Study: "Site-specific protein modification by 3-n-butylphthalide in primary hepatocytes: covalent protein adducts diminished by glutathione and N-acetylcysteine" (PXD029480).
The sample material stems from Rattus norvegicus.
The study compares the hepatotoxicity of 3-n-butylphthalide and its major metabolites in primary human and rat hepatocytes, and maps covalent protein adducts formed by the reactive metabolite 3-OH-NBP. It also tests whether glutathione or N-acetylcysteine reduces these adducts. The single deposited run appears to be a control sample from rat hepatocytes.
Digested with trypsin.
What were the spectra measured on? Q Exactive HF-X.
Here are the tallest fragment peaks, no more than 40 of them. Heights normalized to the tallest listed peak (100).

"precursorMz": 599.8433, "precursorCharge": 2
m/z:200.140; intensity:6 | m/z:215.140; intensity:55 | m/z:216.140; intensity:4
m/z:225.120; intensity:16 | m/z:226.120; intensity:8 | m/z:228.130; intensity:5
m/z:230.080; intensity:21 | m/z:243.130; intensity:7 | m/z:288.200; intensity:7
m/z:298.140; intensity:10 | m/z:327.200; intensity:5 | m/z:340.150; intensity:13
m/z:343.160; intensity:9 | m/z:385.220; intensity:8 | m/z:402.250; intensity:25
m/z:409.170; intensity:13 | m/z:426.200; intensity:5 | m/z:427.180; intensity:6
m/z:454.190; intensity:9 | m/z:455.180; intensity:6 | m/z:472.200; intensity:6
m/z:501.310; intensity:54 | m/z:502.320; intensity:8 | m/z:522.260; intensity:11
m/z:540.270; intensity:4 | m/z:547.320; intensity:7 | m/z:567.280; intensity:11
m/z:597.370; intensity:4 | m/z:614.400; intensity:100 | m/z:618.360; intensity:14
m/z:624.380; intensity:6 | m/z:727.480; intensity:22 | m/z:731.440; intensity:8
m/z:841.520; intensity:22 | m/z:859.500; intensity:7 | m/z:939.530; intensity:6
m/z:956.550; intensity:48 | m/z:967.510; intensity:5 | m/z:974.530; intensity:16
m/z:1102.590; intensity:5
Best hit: EIDNILVNLR
Probability correct: 0.99
Could also be: none in contention
Theoretical neutral mass: 1197.6717 Da; Mass error: +0.3 ppm; Matched intensity: 72%; Organism: Rattus norvegicus; Precursor neutral mass: 1197.672 Da; Cleavage: one end was not made by the enzyme
Annotation:
y5	614.40
a2	215.14
y4	501.31
y8	956.55
y3	402.25
y6	727.48
y7	841.52
b2-18	225.12
b3-18	340.15
b5-18	567.28
internal IDN	343.16
b4-18	454.19
y3-17	385.22
y2	288.20
b2	243.13
y8-17	939.53
b4	472.20
b4-17	455.18
internal LVN	327.20
y5-17	597.37